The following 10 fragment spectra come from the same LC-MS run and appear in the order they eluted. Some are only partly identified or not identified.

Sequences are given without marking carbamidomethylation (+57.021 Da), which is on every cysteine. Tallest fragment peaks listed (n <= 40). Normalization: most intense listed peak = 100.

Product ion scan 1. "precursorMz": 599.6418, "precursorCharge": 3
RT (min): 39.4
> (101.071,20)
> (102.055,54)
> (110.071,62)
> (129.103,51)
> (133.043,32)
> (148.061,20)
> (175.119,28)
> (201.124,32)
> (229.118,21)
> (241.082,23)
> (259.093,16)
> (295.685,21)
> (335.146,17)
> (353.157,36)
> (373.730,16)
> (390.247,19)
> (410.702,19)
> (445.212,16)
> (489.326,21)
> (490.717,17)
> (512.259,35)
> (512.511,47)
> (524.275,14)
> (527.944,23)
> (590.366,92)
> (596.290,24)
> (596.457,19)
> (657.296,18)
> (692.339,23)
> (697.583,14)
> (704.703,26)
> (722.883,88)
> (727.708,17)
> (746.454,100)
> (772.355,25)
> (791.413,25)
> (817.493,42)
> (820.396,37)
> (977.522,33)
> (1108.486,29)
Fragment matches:
* 746.454 = y6
* 817.493 = y7
* 977.522 = y8
* 133.043 = Imm-C(cam)
* 791.413 = y13^2+
* 596.290 = y10-NH3^2+
* 101.071 = Imm-Q
* 373.730 = y6^2+
Suggested sequence: NTLLFACCAKQVTTK[Acetyl]
Match confidence: 0.35
Runners-up: NTLLFACCAK[Acetyl]QVTTK [0.20]

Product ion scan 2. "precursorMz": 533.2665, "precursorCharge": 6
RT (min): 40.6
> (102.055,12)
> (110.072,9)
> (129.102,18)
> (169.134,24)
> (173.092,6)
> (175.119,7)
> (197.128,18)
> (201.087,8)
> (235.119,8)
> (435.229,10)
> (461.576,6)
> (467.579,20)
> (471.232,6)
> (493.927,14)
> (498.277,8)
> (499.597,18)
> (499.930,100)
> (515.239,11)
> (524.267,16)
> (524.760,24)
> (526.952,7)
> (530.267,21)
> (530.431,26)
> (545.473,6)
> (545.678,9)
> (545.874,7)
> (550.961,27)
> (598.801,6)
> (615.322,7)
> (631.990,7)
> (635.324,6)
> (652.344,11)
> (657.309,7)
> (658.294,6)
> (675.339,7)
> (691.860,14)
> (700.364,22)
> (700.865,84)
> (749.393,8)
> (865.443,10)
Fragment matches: -
Suggested sequence: unassigned

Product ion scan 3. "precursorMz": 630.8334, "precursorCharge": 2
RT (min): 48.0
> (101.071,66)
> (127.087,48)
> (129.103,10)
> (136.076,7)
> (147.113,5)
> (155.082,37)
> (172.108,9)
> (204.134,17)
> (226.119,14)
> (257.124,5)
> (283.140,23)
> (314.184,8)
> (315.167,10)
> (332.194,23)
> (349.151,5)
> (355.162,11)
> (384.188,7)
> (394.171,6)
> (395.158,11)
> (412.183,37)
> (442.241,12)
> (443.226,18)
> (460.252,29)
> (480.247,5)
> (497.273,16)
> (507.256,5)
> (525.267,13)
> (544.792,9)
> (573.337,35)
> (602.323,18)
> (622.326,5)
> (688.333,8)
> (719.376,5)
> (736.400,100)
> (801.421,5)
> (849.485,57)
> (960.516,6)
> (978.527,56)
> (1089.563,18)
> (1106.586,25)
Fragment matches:
* 101.071 = Imm-Q
* 155.082 = b2-H2O
* 460.252 = y4
* 332.194 = y3
* 443.226 = y4-NH3
* 204.134 = y2
* 442.241 = y4-H2O
* 129.103 = y1-H2O
* 315.167 = y3-NH3
* 544.792 = y10^2+
* 314.184 = y3-H2O
* 147.113 = y1
* 801.421 = b8
* 622.326 = parent-NH3^2+
Suggested sequence: TADMIAVVQQGK
Match confidence: 0.90
Runners-up: none
Formula: C53H93N15O18S | Precursor mass error: -1.7 ppm

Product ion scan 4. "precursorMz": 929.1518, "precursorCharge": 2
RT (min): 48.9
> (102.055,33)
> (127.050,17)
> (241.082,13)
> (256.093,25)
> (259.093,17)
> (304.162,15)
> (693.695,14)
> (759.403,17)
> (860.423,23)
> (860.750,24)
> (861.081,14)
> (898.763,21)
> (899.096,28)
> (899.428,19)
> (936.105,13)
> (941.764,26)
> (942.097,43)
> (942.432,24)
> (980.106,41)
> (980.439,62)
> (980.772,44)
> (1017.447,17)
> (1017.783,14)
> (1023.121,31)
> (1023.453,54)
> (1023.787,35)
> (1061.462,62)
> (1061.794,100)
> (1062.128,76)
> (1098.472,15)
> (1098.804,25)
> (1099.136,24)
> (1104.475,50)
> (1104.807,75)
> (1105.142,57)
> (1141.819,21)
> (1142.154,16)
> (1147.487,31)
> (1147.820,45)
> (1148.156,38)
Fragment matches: -
Suggested sequence: none found

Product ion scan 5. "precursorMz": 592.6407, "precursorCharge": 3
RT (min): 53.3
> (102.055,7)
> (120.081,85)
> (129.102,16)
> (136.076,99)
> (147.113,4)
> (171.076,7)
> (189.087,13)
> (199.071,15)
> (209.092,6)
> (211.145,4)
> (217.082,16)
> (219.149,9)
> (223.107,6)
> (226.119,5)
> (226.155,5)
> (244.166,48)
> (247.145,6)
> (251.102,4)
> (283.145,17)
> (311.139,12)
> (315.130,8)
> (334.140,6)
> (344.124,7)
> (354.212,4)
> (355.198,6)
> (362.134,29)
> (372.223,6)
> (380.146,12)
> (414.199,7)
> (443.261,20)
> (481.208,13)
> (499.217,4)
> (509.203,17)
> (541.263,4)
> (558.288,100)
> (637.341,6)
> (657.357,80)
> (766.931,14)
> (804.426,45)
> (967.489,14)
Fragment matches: -
Suggested sequence: unidentified
Several fragments fit a peptide of similar m/z: ESYFVDAQPK (2+), giving y1 147.113, b2 217.082, y2 244.166, y3 372.223, b3 380.146, y4 443.261, y5 558.288, y6 657.357, y7 804.426, y8 967.489

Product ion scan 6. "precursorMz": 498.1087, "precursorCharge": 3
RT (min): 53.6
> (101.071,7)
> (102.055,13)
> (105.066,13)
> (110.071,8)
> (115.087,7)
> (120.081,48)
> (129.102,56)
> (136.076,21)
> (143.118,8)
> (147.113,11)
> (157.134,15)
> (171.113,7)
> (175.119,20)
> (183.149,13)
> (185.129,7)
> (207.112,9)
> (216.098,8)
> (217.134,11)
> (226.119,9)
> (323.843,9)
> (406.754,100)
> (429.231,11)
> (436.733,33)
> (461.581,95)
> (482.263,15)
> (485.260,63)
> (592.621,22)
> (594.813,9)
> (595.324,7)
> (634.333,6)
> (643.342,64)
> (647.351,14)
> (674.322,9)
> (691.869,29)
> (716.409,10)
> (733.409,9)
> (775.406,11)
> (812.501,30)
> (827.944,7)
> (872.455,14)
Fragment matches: -
Suggested sequence: unknown

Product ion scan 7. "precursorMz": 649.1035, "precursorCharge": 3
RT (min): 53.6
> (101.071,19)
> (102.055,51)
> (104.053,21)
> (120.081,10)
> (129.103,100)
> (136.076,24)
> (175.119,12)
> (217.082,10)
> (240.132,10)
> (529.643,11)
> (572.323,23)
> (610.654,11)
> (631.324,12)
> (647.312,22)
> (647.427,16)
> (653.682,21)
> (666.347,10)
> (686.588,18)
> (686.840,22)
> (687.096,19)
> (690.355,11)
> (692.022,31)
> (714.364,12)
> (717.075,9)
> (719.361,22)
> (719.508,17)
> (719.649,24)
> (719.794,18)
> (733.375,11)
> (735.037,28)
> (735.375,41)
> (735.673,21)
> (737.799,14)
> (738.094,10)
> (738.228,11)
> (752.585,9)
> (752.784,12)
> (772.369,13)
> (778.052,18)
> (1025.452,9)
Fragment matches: -
Suggested sequence: no reliable match

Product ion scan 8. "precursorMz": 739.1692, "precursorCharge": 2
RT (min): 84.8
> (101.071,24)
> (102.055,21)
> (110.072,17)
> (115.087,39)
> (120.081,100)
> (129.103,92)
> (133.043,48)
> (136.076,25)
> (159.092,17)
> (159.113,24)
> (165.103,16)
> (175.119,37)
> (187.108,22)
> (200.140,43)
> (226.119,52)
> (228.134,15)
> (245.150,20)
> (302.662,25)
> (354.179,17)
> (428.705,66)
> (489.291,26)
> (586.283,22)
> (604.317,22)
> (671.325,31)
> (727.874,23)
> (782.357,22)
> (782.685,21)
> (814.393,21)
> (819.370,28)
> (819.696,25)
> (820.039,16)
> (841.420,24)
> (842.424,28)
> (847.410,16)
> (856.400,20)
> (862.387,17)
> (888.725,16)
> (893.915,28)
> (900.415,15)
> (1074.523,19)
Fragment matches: -
Suggested sequence: none found

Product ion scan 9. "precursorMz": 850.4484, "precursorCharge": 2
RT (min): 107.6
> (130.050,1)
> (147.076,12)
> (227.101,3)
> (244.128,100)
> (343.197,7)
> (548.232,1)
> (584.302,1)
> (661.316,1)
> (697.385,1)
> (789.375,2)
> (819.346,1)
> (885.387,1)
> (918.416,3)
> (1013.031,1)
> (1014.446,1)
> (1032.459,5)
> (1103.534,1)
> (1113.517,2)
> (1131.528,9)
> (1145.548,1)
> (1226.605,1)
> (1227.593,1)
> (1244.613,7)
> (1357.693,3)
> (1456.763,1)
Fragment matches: -
Suggested sequence: unassigned

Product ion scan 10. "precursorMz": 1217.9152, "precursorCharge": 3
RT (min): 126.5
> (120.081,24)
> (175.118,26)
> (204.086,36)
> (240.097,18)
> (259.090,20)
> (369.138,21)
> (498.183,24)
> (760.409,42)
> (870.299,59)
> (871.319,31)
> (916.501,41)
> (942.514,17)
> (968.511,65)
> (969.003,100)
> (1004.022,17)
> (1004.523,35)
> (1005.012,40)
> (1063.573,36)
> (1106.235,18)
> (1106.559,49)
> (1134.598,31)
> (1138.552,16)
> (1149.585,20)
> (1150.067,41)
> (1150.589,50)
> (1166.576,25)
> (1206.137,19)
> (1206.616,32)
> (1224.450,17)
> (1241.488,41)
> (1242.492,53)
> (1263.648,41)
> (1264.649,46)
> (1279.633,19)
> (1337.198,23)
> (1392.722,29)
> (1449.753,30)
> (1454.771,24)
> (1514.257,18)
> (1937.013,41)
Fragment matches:
* 968.511 = y16^2+
* 870.299 = b7
* 1242.492 = b11 isotope
* 1264.649 = y11 isotope
* 760.409 = y6
* 916.501 = y8
* 1241.488 = b11
* 1263.648 = y11
* 1063.573 = y9
* 1004.523 = y17^2+ isotope
* 1134.598 = y10
* 175.118 = y1
* 120.081 = Imm-F
* 498.183 = b4
* 369.138 = b3
* 259.090 = internal EE
* 1149.585 = y20^2+
* 1206.137 = y21^2+
* 240.097 = b2
* 1004.022 = y17^2+
* 1224.450 = b11-NH3
Suggested sequence: [Gln->pyro-Glu]-QQEEENEGSNILSGFAP[Oxidation]EFLK[Acetyl]EAFGVNMQIVR
Match confidence: 0.90
Runners-up: none
Formula: C160H243N41O55S | Precursor mass error: +1.1 ppm

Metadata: Experimental condition: material: tempeh; extract: SDS lysate, S-Trap tryptic peptides. Protease used: trypsin. Tandem mass spectra were obtained on Orbitrap Exploris 480 by means of HCD fragmentation.